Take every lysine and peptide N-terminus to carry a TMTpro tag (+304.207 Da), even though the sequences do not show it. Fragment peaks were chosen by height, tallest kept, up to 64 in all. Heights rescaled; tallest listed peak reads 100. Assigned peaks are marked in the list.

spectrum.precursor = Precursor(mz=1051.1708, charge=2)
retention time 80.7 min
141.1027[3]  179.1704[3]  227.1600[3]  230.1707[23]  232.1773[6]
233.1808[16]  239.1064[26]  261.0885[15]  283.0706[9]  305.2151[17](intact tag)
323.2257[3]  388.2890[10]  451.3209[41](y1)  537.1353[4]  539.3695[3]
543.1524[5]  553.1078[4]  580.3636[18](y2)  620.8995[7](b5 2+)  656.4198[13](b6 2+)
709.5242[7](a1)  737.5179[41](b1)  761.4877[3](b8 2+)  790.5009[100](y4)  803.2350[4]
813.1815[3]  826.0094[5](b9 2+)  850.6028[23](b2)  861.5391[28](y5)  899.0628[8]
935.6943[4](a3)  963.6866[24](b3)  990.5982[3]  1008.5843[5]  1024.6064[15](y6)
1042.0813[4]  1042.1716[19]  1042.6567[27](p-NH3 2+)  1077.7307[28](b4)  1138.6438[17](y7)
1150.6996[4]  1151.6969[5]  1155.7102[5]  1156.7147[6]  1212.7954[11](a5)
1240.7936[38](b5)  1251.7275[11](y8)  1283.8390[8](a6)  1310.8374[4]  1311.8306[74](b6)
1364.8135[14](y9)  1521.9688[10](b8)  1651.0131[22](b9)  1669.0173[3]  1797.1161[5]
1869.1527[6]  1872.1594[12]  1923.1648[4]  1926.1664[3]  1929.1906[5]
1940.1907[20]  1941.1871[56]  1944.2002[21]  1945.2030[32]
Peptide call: KLLNYAPLEK [near certain, 99%]
Modified residues: only the fixed ones | Mass error: +6.8 ppm | Cleavages seen: 8 of 9 | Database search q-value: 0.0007 | Protein's organism: Homo sapiens | Measured neutral mass: 2100.327 Da

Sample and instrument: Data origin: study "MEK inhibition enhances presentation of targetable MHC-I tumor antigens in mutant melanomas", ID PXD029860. The sample was prepared from Homo sapiens. Sample details: strain: IPC-298; material: melanoma cells. The sample was digested using trypsin. Mass spectrometer Orbitrap Exploris 480, fragmentation HCD.